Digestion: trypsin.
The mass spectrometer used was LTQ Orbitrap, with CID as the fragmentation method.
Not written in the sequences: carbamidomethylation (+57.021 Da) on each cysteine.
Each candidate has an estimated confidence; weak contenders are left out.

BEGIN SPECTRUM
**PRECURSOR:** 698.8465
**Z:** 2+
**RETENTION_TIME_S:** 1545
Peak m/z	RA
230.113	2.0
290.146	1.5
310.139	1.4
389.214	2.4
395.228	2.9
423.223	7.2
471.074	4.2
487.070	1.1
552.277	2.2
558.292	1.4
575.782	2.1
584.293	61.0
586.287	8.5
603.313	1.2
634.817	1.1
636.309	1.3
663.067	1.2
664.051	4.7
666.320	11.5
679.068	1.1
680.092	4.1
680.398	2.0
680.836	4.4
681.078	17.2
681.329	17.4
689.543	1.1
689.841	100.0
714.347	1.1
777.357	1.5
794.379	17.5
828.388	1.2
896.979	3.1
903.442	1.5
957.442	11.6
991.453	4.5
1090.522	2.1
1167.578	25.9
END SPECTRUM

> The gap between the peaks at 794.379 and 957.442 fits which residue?
Peak-to-peak difference 163.063; matches tyrosine (Y), residue mass 163.063.

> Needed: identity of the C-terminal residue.
Arginine, symbol R.

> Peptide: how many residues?
Peptide length = 11 residues.

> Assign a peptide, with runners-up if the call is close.
QTPLYQNYVDR, 0.99

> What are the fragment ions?
689.84: parent-H2O++, 584.29: y9++, 1167.58: y9+, 794.38: y6+, 957.44: y7+, 666.32: y5+, 586.29: b5-NH3+, 423.22: b4-NH3+, 991.45: b8-NH3+, 389.21: y3+, 552.28: y4+, 1090.52: b9-NH3+, 575.78: y9-NH3++, 230.11: b2+, 777.36: y6-NH3+, 290.15: y2+, 310.14: b3-NH3+, 603.31: b5+, 828.39: b7-NH3+, 634.82: y10++, 714.35: b6-NH3+